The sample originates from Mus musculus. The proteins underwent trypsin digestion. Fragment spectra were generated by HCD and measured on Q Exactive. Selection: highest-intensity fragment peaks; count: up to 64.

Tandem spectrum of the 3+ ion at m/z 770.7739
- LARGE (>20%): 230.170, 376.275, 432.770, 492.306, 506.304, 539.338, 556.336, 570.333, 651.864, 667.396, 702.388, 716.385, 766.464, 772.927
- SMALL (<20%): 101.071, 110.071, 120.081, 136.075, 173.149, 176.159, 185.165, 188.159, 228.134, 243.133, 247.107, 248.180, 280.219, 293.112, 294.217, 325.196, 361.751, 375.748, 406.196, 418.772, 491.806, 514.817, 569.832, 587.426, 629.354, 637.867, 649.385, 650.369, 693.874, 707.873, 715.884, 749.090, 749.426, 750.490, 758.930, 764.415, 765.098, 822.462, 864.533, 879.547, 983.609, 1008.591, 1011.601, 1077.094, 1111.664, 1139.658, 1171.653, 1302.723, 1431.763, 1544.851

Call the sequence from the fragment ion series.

At charge 3+, a precursor m/z of 770.7739 gives a neutral mass of 2309.300 Da.

y-ion series, C-terminus onward, starting at 19.018 (water plus a proton):
y1 376.275: +357.257 = K(+229.16)
y2 539.338: +163.063 = Y
y3 667.396: +128.058 = Q
y4 766.464: +99.068 = V
y5 879.547: +113.083 = L/I
y6 1008.591: +129.044 = E
y7 1171.653: +163.062 = Y
Last y -> MH+ (whole peptide): 1138.65 = a stretch that the mass alone does not identify

b series, read from the N-terminus, beginning at a proton (1.007):
b1 587.426: +586.419 = K(+229.16) with the terminal +229.16
b2 750.490: +163.064 = Y
b3 864.533: +114.043 = N
b4 1011.601: +147.068 = F
b5 1139.658: +128.057 = Q
b6 1302.723: +163.065 = Y
b7 1431.763: +129.040 = E
b8 1544.851: +113.088 = L/I

The sequence assigned to this spectrum is [+229.1629]-K[+229.1629]YNFQYELVQYK[+229.1629], and its computed mass is 2309.303 Da. Note that the steps do not separate L from I.

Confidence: 99%
Peak annotations: 376.275 = y1+, 539.338 = y2+, 667.396 = y3+, 766.464 = y4+, 879.547 = y5+, 1008.591 = y6+, 1171.653 = y7+, 587.426 = b1+, 294.217 = b1++, 750.490 = b2+, 375.748 = b2++, 864.533 = b3+, 432.770 = b3++, 1011.601 = b4+, 506.304 = b4++, 1139.658 = b5+, 570.333 = b5++, 1302.723 = b6+, 651.864 = b6++, 1431.763 = b7+, 716.385 = b7++, 1544.851 = b8+, 772.927 = b8++, 822.462 = b9++, 649.385 = y3-H2O+, 707.873 = b7-NH3++, 764.415 = b8-NH3++, 983.609 = a4+, 1111.664 = a5+, 765.098 = p-NH3+++, 228.134 = int. VQ, 243.133 = int. EL, 293.112 = int. YE, 406.196 = int. YEL, 101.071 = imm. Q, 120.081 = imm. F, 136.075 = imm. Y, 230.170 = tag ion